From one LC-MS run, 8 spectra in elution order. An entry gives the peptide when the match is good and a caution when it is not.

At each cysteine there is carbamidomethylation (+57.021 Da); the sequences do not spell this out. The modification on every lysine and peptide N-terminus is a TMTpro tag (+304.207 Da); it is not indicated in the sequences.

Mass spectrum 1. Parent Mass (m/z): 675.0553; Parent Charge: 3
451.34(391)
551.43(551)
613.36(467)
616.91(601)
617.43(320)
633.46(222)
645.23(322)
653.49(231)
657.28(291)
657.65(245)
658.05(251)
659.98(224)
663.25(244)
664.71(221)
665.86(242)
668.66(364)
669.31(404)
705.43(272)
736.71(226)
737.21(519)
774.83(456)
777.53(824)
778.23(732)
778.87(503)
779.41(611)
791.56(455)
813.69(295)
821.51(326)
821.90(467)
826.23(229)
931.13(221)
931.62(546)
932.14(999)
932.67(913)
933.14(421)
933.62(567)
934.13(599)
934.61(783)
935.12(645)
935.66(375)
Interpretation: KNSYMNPEK [strong, 90%]
Elemental formula: C71[13C]21H150N16[15N]6O25S | Theoretical neutral mass: 2022.1390 Da | Precursor error: +2.5 ppm
Fragment annotation:
451.34(391) [y1]
551.43(551) [b4^2]
613.36(467) [?]
616.91(601) [b5^2]
617.43(320) [?]
633.46(222) [?]
645.23(322) [?]
653.49(231) [?]
657.28(291) [?]
657.65(245) [?]
658.05(251) [?]
659.98(224) [?]
663.25(244) [?]
664.71(221) [?]
665.86(242) [?]
668.66(364) [?]
669.31(404) [parent-H2O^3]
705.43(272) [?]
736.71(226) [?]
737.21(519) [?]
774.83(456) [?]
777.53(824) [?]
778.23(732) [?]
778.87(503) [?]
779.41(611) [?]
791.56(455) [y4]
813.69(295) [?]
821.51(326) [?]
821.90(467) [?]
826.23(229) [?]
931.13(221) [?]
931.62(546) [?]
932.14(999) [?]
932.67(913) [?]
933.14(421) [?]
933.62(567) [?]
934.13(599) [?]
934.61(783) [?]
935.12(645) [?]
935.66(375) [?]

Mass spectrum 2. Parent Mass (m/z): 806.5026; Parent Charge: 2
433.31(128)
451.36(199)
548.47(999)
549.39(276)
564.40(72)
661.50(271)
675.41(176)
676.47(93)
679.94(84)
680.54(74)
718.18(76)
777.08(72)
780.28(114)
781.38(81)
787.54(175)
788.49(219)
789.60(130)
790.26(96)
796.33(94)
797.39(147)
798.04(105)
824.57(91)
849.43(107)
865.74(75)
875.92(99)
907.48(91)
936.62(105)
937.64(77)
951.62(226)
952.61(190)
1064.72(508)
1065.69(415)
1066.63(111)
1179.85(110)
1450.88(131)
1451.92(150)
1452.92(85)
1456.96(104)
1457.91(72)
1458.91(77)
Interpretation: QLELYLPK [very strong, 99%]
Elemental formula: C64[13C]14H128N12[15N]4O19 | Theoretical neutral mass: 1610.9893 Da | Precursor error: +0.9 ppm
Fragment annotation:
433.31(128) [b1]
451.36(199) [y1]
548.47(999) [y2]
549.39(276) [y2+i]
564.40(72) [?]
661.50(271) [y3]
675.41(176) [b3]
676.47(93) [b3+i]
679.94(84) [?]
680.54(74) [?]
718.18(76) [?]
777.08(72) [?]
780.28(114) [?]
781.38(81) [?]
787.54(175) [?]
788.49(219) [b4]
789.60(130) [b4+i]
790.26(96) [?]
796.33(94) [?]
797.39(147) [parent-H2O^2]
798.04(105) [?]
824.57(91) [y4]
849.43(107) [?]
865.74(75) [?]
875.92(99) [?]
907.48(91) [?]
936.62(105) [?]
937.64(77) [?]
951.62(226) [b5]
952.61(190) [?]
1064.72(508) [b6]
1065.69(415) [b6+i]
1066.63(111) [?]
1179.85(110) [y7]
1450.88(131) [?]
1451.92(150) [?]
1452.92(85) [?]
1456.96(104) [?]
1457.91(72) [?]
1458.91(77) [?]

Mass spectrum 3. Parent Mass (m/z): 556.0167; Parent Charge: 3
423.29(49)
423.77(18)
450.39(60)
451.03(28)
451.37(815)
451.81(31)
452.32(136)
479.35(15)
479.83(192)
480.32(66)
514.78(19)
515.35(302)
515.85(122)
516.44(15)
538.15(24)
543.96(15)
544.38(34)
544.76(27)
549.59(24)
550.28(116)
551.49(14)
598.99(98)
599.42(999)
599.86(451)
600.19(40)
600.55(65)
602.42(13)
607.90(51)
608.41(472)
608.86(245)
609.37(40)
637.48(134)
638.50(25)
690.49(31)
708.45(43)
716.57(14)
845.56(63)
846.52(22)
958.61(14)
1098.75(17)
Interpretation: ALLNELASVK [very strong, 99%]
Elemental formula: C63[13C]14H134N14[15N]4O21 | Theoretical neutral mass: 1665.0322 Da | Precursor error: -2.4 ppm
Fragment annotation:
423.29(49) [b5^2]
423.77(18) [?]
450.39(60) [?]
451.03(28) [?]
451.37(815) [y1]
451.81(31) [?]
452.32(136) [?]
479.35(15) [?]
479.83(192) [b6^2]
480.32(66) [?]
514.78(19) [?]
515.35(302) [b7^2]
515.85(122) [?]
516.44(15) [?]
538.15(24) [?]
543.96(15) [?]
544.38(34) [?]
544.76(27) [?]
549.59(24) [?]
550.28(116) [?]
551.49(14) [?]
598.99(98) [?]
599.42(999) [b9-H2O^2]
599.86(451) [?]
600.19(40) [?]
600.55(65) [?]
602.42(13) [b3]
607.90(51) [?]
608.41(472) [b9^2]
608.86(245) [?]
609.37(40) [?]
637.48(134) [y3]
638.50(25) [y3+i]
690.49(31) [y4-H2O]
708.45(43) [y4]
716.57(14) [?]
845.56(63) [b5]
846.52(22) [b5+i]
958.61(14) [b6]
1098.75(17) [?]

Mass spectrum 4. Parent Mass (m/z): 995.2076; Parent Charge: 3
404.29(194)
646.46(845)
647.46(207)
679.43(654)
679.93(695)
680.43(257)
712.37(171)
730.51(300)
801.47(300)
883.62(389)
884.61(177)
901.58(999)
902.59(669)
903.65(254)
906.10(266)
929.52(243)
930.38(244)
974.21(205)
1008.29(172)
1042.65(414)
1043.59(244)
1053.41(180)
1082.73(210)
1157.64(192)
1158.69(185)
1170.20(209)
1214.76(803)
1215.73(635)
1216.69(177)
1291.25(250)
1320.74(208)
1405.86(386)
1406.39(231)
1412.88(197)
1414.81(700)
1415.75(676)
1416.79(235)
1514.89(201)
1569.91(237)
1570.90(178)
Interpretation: VIEPSAPCQALVSIGDLQATFHGIR [strong, 90%]
Elemental formula: C126[13C]7H216N34[15N]2O39S | Theoretical neutral mass: 2982.5922 Da | Precursor error: +2.9 ppm
Fragment annotation:
404.29(194) [b1]
646.46(845) [b3]
647.46(207) [b3+i]
679.43(654) [b10^2]
679.93(695) [?]
680.43(257) [?]
712.37(171) [y6-H2O]
730.51(300) [y6]
801.47(300) [y7]
883.62(389) [b6-H2O]
884.61(177) [b6-H2O+i]
901.58(999) [b6]
902.59(669) [b6+i]
903.65(254) [?]
906.10(266) [?]
929.52(243) [y8]
930.38(244) [?]
974.21(205) [?]
1008.29(172) [?]
1042.65(414) [y9]
1043.59(244) [y9+i]
1053.41(180) [?]
1082.73(210) [?]
1157.64(192) [y10]
1158.69(185) [?]
1170.20(209) [?]
1214.76(803) [y11]
1215.73(635) [y11+i]
1216.69(177) [?]
1291.25(250) [?]
1320.74(208) [?]
1405.86(386) [?]
1406.39(231) [?]
1412.88(197) [?]
1414.81(700) [y13]
1415.75(676) [y13+i]
1416.79(235) [?]
1514.89(201) [?]
1569.91(237) [b12]
1570.90(178) [b12+i]

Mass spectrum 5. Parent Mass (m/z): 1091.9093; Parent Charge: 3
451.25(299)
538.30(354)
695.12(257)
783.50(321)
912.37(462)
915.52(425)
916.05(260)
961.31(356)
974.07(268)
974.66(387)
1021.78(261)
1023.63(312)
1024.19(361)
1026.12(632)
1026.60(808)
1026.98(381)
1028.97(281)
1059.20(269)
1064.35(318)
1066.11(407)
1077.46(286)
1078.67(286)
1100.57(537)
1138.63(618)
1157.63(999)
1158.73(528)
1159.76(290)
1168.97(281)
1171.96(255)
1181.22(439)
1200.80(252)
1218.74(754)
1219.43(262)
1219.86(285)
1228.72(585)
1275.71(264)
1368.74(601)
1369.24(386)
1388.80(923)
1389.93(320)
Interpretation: AVCLAAQSIGIGDSSIVVAGGMENMSK [strong, 90%]
Elemental formula: C126[13C]14H239N33[15N]4O45S3 | Theoretical neutral mass: 3272.7064 Da | Precursor error: -0.1 ppm
Fragment annotation:
451.25(299) [y1]
538.30(354) [y2]
695.12(257) [b11^2]
783.50(321) [y4]
912.37(462) [y5]
915.52(425) [?]
916.05(260) [?]
961.31(356) [?]
974.07(268) [b17^2]
974.66(387) [?]
1021.78(261) [?]
1023.63(312) [b18^2]
1024.19(361) [?]
1026.12(632) [?]
1026.60(808) [?]
1026.98(381) [?]
1028.97(281) [y18^2]
1059.20(269) [b19^2]
1064.35(318) [?]
1066.11(407) [?]
1077.46(286) [?]
1078.67(286) [b20-H2O^2]
1100.57(537) [y7]
1138.63(618) [?]
1157.63(999) [y8]
1158.73(528) [y8+i]
1159.76(290) [?]
1168.97(281) [?]
1171.96(255) [?]
1181.22(439) [?]
1200.80(252) [b9-H2O]
1218.74(754) [b9]
1219.43(262) [?]
1219.86(285) [?]
1228.72(585) [y9]
1275.71(264) [b10]
1368.74(601) [b25^2]
1369.24(386) [?]
1388.80(923) [b11]
1389.93(320) [b11+i]

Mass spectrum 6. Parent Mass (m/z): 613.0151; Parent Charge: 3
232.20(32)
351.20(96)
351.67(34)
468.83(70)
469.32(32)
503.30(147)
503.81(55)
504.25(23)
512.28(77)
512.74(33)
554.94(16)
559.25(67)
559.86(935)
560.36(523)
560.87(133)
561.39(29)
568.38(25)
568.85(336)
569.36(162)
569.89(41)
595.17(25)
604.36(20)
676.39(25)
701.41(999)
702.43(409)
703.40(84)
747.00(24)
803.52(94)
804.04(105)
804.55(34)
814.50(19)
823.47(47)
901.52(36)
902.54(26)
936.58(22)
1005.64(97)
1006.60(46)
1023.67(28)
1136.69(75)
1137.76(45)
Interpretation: EEIFLSIPCVLGR [very strong, 99%]
Elemental formula: C77[13C]7H138N18[15N]2O23S | Theoretical neutral mass: 1836.0140 Da | Precursor error: +5.2 ppm
Fragment annotation:
232.20(32) [y2]
351.20(96) [y6^2]
351.67(34) [?]
468.83(70) [?]
469.32(32) [?]
503.30(147) [b6-H2O^2]
503.81(55) [?]
504.25(23) [?]
512.28(77) [b6^2]
512.74(33) [?]
554.94(16) [?]
559.25(67) [?]
559.86(935) [b7-H2O^2]
560.36(523) [?]
560.87(133) [?]
561.39(29) [?]
568.38(25) [?]
568.85(336) [b7^2]
569.36(162) [?]
569.89(41) [?]
595.17(25) [?]
604.36(20) [y5]
676.39(25) [b3]
701.41(999) [y6]
702.43(409) [?]
703.40(84) [?]
747.00(24) [b10^2]
803.52(94) [b11^2]
804.04(105) [?]
804.55(34) [?]
814.50(19) [y7]
823.47(47) [b4]
901.52(36) [y8]
902.54(26) [y8+i]
936.58(22) [b5]
1005.64(97) [b6-H2O]
1006.60(46) [b6-H2O+i]
1023.67(28) [b6]
1136.69(75) [b7]
1137.76(45) [b7+i]

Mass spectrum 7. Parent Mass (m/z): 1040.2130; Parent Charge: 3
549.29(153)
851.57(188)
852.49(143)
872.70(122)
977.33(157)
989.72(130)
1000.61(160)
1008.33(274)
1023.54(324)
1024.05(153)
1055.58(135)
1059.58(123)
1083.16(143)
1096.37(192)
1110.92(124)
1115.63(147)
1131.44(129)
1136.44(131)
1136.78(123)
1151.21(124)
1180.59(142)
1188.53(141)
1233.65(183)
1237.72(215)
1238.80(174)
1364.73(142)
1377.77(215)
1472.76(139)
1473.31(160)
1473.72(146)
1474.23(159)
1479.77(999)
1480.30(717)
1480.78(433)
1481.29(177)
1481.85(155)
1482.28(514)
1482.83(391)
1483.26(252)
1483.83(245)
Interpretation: SWTATTYMEYETLTLGDMIKR [strong, 90%]
Elemental formula: C127[13C]14H222N28[15N]4O42S2 | Theoretical neutral mass: 3117.6012 Da | Precursor error: +5.1 ppm
Fragment annotation:
549.29(153) [?]
851.57(188) [y4 or b5]
852.49(143) [?]
872.70(122) [y12^2]
977.33(157) [?]
989.72(130) [?]
1000.61(160) [?]
1008.33(274) [?]
1023.54(324) [y6]
1024.05(153) [?]
1055.58(135) [?]
1059.58(123) [?]
1083.16(143) [?]
1096.37(192) [?]
1110.92(124) [?]
1115.63(147) [b7]
1131.44(129) [?]
1136.44(131) [?]
1136.78(123) [y7]
1151.21(124) [?]
1180.59(142) [?]
1188.53(141) [?]
1233.65(183) [?]
1237.72(215) [y8]
1238.80(174) [y8+i]
1364.73(142) [?]
1377.77(215) [?]
1472.76(139) [b20^2]
1473.31(160) [?]
1473.72(146) [?]
1474.23(159) [?]
1479.77(999) [?]
1480.30(717) [?]
1480.78(433) [?]
1481.29(177) [?]
1481.85(155) [?]
1482.28(514) [?]
1482.83(391) [?]
1483.26(252) [?]
1483.83(245) [?]

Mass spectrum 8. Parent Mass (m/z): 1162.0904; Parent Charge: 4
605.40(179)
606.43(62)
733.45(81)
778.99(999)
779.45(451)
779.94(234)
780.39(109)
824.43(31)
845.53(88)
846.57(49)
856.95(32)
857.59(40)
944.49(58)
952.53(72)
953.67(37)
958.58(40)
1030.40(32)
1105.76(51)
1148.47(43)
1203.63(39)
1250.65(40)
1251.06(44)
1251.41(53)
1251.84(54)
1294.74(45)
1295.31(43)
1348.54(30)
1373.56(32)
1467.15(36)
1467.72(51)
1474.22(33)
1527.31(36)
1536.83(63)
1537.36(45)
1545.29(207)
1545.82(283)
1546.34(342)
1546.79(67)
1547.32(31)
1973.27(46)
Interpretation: SPVSGILFNDEMDDFSSPSITNQFGVPPSPANFIQPGK [weak, 60%]
Fragment annotation:
605.40(179) [y3]
606.43(62) [y3+i]
733.45(81) [y4]
778.99(999) [y12^2]
779.45(451) [?]
779.94(234) [?]
780.39(109) [?]
824.43(31) [?]
845.53(88) [b6]
846.57(49) [?]
856.95(32) [y14^2]
857.59(40) [?]
944.49(58) [?]
952.53(72) [?]
953.67(37) [?]
958.58(40) [b7]
1030.40(32) [?]
1105.76(51) [b8]
1148.47(43) [?]
1203.63(39) [?]
1250.65(40) [y21^2]
1251.06(44) [?]
1251.41(53) [?]
1251.84(54) [?]
1294.74(45) [?]
1295.31(43) [?]
1348.54(30) [?]
1373.56(32) [?]
1467.15(36) [b24^2]
1467.72(51) [?]
1474.22(33) [?]
1527.31(36) [?]
1536.83(63) [?]
1537.36(45) [?]
1545.29(207) [b26^2]
1545.82(283) [?]
1546.34(342) [?]
1546.79(67) [?]
1547.32(31) [?]
1973.27(46) [?]

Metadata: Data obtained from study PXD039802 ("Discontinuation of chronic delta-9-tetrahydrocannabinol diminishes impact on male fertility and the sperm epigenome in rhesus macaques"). The material is from Macaca mulatta. Seminal fluid proteins digested on S-Trap micro with trypsin, labelled with TMTpro 18-plex in two plexes with pooled references; 2D reversed-phase fractionation (20 fractions), 140-min LC, Orbitrap Fusion SPS-MS3. Sample details: run type: fraction series; material: seminal fluid; mixed conditions: pre-THC, moderate THC, heavy THC and post-discontinuation samples plus pooled reference. The proteins were cleaved with trypsin. Mass spectrometer: Orbitrap Fusion. Fragment m/z values are accurate only to about 0.5.